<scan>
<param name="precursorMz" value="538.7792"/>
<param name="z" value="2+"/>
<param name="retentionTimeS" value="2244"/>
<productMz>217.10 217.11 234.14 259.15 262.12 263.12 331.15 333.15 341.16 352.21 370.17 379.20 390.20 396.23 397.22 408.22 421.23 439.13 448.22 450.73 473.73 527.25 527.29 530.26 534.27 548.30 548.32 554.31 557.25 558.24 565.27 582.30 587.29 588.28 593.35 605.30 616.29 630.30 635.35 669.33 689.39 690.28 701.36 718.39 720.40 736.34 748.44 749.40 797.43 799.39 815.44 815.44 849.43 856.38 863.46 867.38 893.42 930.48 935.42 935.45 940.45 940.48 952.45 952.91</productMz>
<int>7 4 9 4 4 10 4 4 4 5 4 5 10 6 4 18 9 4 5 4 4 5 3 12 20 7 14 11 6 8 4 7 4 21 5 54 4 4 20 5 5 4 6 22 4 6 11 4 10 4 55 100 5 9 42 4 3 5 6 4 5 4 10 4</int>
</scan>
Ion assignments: y4 (534.27), y5 +A (605.30), y6 +L (718.39), y7 +P (815.44), y7++ (408.22), b2 +FN (262.12), y5-H2O (587.29), y5-NH3 (588.28), y6-NH3 (701.36), y7-H2O (797.43), b3-H2O (341.16), p-NH3++ (530.26), internal NPLA (396.23), internal PLANW (582.30)
ID: FNPLANWSK (secure)
PTMs: none | Mass error: -1.1 ppm | Cleavages seen: 4 of 8 | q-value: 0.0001 | From protein: Adenosine 5'-phosphosulfate reductase (cysH, A0A0H3C7B1) | Species: Caulobacter vibrioides | Measured neutral mass: 1075.544 Da

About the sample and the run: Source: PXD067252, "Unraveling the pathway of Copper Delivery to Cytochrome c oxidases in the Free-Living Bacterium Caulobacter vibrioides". Source organism: Caulobacter vibrioides NA1000. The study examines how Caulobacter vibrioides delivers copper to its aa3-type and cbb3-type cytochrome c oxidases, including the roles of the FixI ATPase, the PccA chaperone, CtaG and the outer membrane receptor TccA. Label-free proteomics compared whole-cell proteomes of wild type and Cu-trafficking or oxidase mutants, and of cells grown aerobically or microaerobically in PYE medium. Sample conditions: strain: NA1000; material: whole cells. Proteins were subjected to digestion with trypsin. The measurements were made on timsTOF Pro.